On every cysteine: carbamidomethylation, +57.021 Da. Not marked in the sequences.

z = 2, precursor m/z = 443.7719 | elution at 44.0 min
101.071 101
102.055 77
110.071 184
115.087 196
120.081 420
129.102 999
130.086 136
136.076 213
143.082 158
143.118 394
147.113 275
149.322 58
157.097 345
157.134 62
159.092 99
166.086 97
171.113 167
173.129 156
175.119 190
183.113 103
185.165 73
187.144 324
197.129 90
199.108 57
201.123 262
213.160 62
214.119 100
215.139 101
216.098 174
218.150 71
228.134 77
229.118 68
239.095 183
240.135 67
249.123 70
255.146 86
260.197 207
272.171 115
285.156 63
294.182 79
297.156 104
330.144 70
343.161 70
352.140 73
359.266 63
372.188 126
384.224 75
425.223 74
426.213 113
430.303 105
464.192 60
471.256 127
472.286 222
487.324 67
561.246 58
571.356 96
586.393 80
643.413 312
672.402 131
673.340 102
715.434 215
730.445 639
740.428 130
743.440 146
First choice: [+43.0058]-LSGGVAVIK
Match probability: 0.65
Could also be: [+43.0058]-LSGGVAVLK, probability 0.20
Observed mass: 885.529 Da
Annotation (top candidate): 147.11 = y1+; 260.20 = y2+; 359.27 = y3+; 430.30 = y4+; 586.39 = y6+; 643.41 = y7+; 730.45 = y8+; 157.10 = b1+; 740.43 = b8+; 130.09 = y1-NH3+; 129.10 = a1+; 214.12 = int. GGV; 228.13 = int. GVA; 285.16 = int. GGVA

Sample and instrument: Taxonomy: Arabidopsis thaliana. Sample details: material: whole seedlings; time: 11 days old. Peptides were produced with trypsin as the protease. The fragmentation method was HCD, and the measurements were made on Orbitrap Fusion Lumos.